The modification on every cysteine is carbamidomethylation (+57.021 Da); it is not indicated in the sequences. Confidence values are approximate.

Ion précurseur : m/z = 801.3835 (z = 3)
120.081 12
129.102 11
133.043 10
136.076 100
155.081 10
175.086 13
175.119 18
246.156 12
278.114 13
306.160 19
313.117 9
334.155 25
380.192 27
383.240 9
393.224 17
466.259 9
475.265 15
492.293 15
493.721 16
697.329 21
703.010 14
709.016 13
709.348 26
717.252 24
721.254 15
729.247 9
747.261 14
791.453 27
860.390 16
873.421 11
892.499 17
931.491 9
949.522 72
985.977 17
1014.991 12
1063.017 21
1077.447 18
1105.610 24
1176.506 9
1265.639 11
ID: GGYPGPQGPYYCGVGTGK(+114.04)VFAR
Conf.: 0.99
Modified residues: a diglycine remnant of ubiquitin on K18
Formula: C108H156N30O31S
Calculated mass: 2401.1273 Da
Bonds covered: 12 of 21
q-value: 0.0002
Protein: Glutamine synthetase (A0A0F7SVI4)
Protein positions: 151-172
Observed mass: 2401.129 Da
Residues whose order the peaks leave open: G1-Y3, P4-G5, P6-Q7, G8-Y11, G13-V14, G17-K18
Assigned peaks:
- Imm-F, 120.081
- Imm-C(cam), 133.043
- Imm-Y, 136.076
- int(PG), 155.081
- y1+, 175.119
- y2+, 246.156
- b3+, 278.114
- int(PGPQ), 380.192
- y3+, 393.224
- y8-H2O++, 466.259
- y8++, 475.265
- y4+, 492.293
- y19+++, 709.016
- y19+++ 13C, 709.348
- y6+, 791.453
- y15++, 873.421
- y7+, 892.499
- y8+, 949.522
- y17++, 985.977
- y19++, 1063.017
- y10+, 1105.610
- y11+, 1265.639

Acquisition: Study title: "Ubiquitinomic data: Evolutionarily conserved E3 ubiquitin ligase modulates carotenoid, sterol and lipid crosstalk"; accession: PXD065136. Taxonomy: Phaffia rhodozyma. Proteins were subjected to digestion with trypsin. Mass spectrometer Q Exactive HF-X, fragmentation HCD.